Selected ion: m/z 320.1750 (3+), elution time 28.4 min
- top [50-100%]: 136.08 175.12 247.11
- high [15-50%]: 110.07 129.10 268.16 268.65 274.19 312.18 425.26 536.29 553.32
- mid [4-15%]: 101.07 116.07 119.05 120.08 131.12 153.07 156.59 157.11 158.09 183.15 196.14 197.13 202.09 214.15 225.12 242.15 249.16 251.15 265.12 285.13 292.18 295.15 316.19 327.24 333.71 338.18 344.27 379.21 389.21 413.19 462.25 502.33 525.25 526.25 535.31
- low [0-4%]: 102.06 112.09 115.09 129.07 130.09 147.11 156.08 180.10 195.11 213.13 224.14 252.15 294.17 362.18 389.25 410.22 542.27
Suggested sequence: EYIQLHR
Estimated probability: 0.80
Close rivals: EYLQLHR (0.20)
Mass alone cannot separate the I and L versions.
Neutral mass: 957.503 Da
Fragment annotation for the leading candidate: imm Q at 101.07, a_1 at 102.06, imm H at 110.07, imm R-NH3 at 112.09, imm Y at 136.08, y_2++ at 156.59, y_1-H2O at 157.11, y_1-NH3 at 158.09, y_1 at 175.12, y_3++ at 213.13, int. IQ-CO at 214.15, int. IQ at 242.15, int. LH at 251.15, a_2 at 265.12, y_4-NH3++ at 268.65, y_2-H2O at 294.17, y_2-NH3 at 295.15, y_2 at 312.18, y_5++ at 333.71, int. QLH at 379.21, y_3 at 425.26, y_4-H2O at 535.31, y_4-NH3 at 536.29, y_4 at 553.32

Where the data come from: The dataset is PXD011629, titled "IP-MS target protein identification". Cleavage enzyme: trypsin. Fragmentation: HCD.